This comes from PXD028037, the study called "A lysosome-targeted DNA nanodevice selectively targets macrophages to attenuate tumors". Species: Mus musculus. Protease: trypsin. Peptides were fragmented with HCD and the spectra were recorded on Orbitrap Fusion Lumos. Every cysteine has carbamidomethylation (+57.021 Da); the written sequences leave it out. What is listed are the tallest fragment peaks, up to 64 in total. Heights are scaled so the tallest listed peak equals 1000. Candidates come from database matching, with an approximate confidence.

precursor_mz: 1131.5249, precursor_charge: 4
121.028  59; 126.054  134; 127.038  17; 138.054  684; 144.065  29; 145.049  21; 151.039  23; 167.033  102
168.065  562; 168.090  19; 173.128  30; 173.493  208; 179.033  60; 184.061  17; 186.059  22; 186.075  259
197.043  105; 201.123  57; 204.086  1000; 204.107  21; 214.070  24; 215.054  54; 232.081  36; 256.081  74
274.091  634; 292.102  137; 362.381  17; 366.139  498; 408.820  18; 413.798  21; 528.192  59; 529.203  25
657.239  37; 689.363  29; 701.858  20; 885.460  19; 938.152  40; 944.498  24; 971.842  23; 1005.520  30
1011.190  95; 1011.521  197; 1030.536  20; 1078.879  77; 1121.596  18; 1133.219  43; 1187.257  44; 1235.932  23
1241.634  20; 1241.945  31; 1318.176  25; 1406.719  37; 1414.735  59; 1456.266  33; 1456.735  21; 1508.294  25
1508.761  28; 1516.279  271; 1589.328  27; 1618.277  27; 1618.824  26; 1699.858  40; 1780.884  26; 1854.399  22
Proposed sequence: not identified